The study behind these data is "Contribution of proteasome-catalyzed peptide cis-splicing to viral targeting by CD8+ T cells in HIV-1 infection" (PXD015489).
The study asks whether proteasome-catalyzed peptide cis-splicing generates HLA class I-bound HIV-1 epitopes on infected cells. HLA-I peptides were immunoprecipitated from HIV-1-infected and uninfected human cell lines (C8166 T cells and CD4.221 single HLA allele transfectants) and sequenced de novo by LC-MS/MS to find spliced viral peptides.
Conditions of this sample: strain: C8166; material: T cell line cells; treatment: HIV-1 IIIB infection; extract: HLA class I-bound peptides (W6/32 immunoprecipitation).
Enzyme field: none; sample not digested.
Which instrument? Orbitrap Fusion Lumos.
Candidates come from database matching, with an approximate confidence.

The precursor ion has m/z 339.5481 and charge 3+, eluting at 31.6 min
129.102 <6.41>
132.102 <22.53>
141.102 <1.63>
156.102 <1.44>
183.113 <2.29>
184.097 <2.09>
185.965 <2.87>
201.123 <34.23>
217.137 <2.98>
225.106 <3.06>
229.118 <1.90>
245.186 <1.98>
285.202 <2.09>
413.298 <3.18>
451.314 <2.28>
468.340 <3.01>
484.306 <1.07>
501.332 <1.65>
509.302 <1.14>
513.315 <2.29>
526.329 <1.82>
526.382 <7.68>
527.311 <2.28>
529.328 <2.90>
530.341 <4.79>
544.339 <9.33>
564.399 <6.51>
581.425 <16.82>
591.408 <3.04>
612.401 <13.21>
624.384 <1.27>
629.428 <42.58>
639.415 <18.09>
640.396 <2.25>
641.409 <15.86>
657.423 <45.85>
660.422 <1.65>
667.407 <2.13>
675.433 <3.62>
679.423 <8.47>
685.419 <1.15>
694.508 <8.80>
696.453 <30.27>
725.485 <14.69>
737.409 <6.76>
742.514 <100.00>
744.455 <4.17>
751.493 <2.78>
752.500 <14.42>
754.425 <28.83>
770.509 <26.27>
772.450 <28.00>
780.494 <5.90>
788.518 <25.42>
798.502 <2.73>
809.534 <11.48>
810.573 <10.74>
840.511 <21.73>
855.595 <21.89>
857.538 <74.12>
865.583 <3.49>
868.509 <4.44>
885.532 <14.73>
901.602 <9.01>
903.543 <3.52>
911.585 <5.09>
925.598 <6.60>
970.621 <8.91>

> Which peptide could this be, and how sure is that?
DLKRKMIL [0.99]

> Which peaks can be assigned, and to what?
132.10 -> y1; 245.19 -> y2; 660.42 -> y5; 788.52 -> y6; 901.60 -> y7; 229.12 -> b2; 513.32 -> b4; 641.41 -> b5; 772.45 -> b6; 885.53 -> b7; 624.38 -> b5-NH3; 868.51 -> b7-NH3; 201.12 -> a2; 744.46 -> a6; 857.54 -> a7; 413.30 -> int. KRK; 526.38 -> int. LKRK; 529.33 -> int. RKMI; 544.34 -> int. KRKM

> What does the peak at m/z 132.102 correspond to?
You are looking at y1 at m/z 132.102, which corresponds to the last residue (L), charge 1+.

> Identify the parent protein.
DNA replication licensing factor MCM2 (MCM2, P49736), residues 894 to 901.

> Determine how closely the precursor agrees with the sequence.
The calculated m/z comes out at 339.5477, for an error of +1.2 ppm.

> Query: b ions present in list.
b2, b4, b5, b6 and b7.